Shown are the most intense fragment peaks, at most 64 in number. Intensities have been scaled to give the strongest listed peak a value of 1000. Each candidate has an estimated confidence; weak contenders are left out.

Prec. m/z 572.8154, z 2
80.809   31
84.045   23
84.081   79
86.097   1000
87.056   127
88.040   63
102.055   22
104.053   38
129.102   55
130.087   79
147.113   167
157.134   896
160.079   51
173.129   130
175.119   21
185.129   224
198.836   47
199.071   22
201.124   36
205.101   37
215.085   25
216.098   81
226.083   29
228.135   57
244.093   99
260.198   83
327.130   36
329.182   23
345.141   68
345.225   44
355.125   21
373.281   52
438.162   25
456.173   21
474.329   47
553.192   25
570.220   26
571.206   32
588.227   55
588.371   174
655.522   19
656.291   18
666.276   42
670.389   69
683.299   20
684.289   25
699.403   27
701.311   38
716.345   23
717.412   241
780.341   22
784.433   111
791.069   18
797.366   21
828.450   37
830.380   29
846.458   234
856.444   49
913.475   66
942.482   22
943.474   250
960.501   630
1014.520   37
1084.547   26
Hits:
1. ALNEENTLLK 0.99
Modifications: none | Monoisotopic mass: 1143.6136 Da
Assignments: 86.097 [immonium L/I], 157.134 [a(2)], 960.501 [y(8)], 943.474 [y(8)-NH3], 717.412 [y(6)], 846.458 [y(7)], 185.129 [b(2)], 588.371 [y(5)], 147.113 [y(1)], 87.056 [immonium N], 244.093 [internal NE], 260.198 [y(2)], 216.098 [internal NT], 130.087 [y(1)-NH3], 84.081 [immonium K-NH3], 345.141 [internal ENT], 228.135 [internal LN], 129.102 [y(1)-H2O], 373.281 [y(3)], 474.329 [y(4)], 828.450 [y(7)-H2O], 327.130 [internal ENT-H2O], 226.083 [internal NE-H2O], 699.403 [y(6)-H2O], 329.182 [internal NTL], 84.045 [immonium E-H2O], 102.055 [immonium E], 942.482 [y(8)-H2O]
Further peaks fit a co-eluting peptide: MTENVPELGR, 2+, precursor 573.29. Ions: 175.119 [y(1)], 345.225 [y(3)], 670.389 [y(6)], 784.433 [y(7)], 913.475 [y(8)], 1014.520 [y(9)]

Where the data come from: The sample was sourced from Schistosoma mansoni. Recorded for this sample: material: esophageal fragment; time: adult, 45 days after mouse infection. The protein sample was treated with trypsin for digestion.